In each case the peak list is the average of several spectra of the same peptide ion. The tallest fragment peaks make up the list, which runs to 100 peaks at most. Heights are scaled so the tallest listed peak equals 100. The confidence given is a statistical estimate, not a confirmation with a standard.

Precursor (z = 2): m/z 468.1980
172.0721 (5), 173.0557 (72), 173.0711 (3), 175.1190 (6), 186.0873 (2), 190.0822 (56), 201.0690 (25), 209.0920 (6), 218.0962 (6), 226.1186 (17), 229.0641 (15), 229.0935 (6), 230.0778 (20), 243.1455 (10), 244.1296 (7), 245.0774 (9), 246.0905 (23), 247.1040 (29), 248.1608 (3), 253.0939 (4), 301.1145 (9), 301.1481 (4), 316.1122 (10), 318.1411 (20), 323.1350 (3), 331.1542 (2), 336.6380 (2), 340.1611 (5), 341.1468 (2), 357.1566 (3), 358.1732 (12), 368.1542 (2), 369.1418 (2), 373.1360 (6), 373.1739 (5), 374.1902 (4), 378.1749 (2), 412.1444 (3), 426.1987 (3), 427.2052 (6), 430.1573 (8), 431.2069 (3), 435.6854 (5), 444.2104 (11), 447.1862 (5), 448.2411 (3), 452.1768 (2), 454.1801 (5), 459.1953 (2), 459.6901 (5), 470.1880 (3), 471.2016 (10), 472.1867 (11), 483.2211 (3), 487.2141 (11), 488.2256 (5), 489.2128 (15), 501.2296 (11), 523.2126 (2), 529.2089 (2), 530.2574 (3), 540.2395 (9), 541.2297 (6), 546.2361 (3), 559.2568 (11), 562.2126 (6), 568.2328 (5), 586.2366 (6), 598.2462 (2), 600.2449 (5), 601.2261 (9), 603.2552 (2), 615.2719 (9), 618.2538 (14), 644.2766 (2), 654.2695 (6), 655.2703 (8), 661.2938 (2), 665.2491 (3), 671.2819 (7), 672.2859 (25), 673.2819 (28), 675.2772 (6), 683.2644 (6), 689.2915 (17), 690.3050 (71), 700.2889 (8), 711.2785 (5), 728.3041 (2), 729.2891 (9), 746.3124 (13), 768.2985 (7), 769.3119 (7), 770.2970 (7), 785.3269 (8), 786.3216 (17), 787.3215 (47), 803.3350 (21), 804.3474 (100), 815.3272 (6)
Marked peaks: [(172.0721, "y2-H2O"), (173.0557, "y2-NH3"), (186.0873, "int(AGG)"), (190.0822, "y2"), (218.0962, "a2"), (229.0641, "b2-NH3"), (229.0935, "y3-H2O"), (230.0778, "y3-NH3"), (243.1455, "int(NK)"), (244.1296, "int(KD)"), (245.0774, "int(DE)"), (246.0905, "b2"), (247.1040, "y3"), (301.1145, "y4-NH3"), (316.1122, "int(DEA)"), (318.1411, "y4"), (336.6380, "b6-NH3^2"), (357.1566, "b3-NH3"), (358.1732, "int(NKD)"), (373.1360, "int(DEAG)"), (373.1739, "int(KDE)"), (430.1573, "y5-NH3"), (444.2104, "int(KDEA)"), (447.1862, "y5"), (459.1953, "parent-H2O^2"), (471.2016, "b4-H2O"), (472.1867, "b4-NH3"), (487.2141, "int(NKDE)"), (488.2256, "int(NKDE) 13C"), (489.2128, "b4"), (562.2126, "y6"), (600.2449, "b5-H2O"), (601.2261, "b5-NH3"), (618.2538, "b5"), (661.2938, "a6"), (671.2819, "b6-H2O"), (673.2819, "y7-NH3"), (689.2915, "b6"), (690.3050, "y7"), (728.3041, "b7-H2O"), (729.2891, "b7-NH3"), (746.3124, "b7"), (785.3269, "b8-H2O"), (787.3215, "y8-NH3"), (803.3350, "b8"), (804.3474, "y8")]
Interpretation: MNKDEAGGN - 99%
Elemental formula: C35H58N12O16S; Matched intensity: 71%; Order taken from the database: none

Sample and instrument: The sample analysed here came from Escherichia coli. The technique used to fragment the peptides was HCD.